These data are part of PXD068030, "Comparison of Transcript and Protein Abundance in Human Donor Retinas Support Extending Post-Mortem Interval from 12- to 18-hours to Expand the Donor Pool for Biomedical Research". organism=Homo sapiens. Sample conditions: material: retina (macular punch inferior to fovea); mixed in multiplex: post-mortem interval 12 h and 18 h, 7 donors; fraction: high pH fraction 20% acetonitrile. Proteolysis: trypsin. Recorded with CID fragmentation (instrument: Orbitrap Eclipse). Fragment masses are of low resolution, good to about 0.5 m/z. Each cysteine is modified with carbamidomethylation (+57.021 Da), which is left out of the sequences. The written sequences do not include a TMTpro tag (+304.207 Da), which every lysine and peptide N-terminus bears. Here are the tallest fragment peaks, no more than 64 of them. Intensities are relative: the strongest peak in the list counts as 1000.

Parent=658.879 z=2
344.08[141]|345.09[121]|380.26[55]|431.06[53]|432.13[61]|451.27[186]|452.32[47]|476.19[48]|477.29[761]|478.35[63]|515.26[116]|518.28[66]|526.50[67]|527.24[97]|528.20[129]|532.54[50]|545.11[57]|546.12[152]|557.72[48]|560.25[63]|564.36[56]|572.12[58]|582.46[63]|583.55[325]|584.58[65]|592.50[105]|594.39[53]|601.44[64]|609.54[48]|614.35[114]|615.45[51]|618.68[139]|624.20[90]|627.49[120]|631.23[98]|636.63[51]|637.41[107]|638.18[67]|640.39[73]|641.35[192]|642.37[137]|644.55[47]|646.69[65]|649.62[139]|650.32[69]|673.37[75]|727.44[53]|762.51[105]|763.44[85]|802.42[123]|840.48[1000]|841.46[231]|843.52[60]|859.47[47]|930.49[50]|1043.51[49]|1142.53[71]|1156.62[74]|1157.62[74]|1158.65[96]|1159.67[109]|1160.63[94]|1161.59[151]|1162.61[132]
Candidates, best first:
- GDPVEQLVR (prob. 0.99)
Modified residues: only the fixed ones; Matched intensity: 36%; Cleavages seen: 6 of 8; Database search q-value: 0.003; From protein: Tensin-2 (TNS2, Q63HR2); Precursor neutral mass: 1315.743 Da; Order not shown by the fragments: G1-D2, P3-V4
Ion assignments:
344.08[141] "?"|345.09[121] "?"|380.26[55] "?"|431.06[53] "?"|432.13[61] "?"|451.27[186] "?"|452.32[47] "?"|476.19[48] "?"|477.29[761] "b2"|478.35[63] "?"|515.26[116] "y4"|518.28[66] "?"|526.50[67] "?"|527.24[97] "?"|528.20[129] "?"|532.54[50] "?"|545.11[57] "?"|546.12[152] "a3"|557.72[48] "?"|560.25[63] "?"|564.36[56] "?"|572.12[58] "?"|582.46[63] "?"|583.55[325] "?"|584.58[65] "?"|592.50[105] "?"|594.39[53] "?"|601.44[64] "?"|609.54[48] "?"|614.35[114] "?"|615.45[51] "?"|618.68[139] "?"|624.20[90] "?"|627.49[120] "?"|631.23[98] "?"|636.63[51] "?"|637.41[107] "?"|638.18[67] "?"|640.39[73] "?"|641.35[192] "?"|642.37[137] "?"|644.55[47] "y5"|646.69[65] "?"|649.62[139] "?"|650.32[69] "?"|673.37[75] "b4"|727.44[53] "?"|762.51[105] "?"|763.44[85] "?"|802.42[123] "b5"|840.48[1000] "y7"|841.46[231] "y7 13C"|843.52[60] "?"|859.47[47] "?"|930.49[50] "b6"|1043.51[49] "b7"|1142.53[71] "b8"|1156.62[74] "?"|1157.62[74] "?"|1158.65[96] "?"|1159.67[109] "?"|1160.63[94] "?"|1161.59[151] "?"|1162.61[132] "?"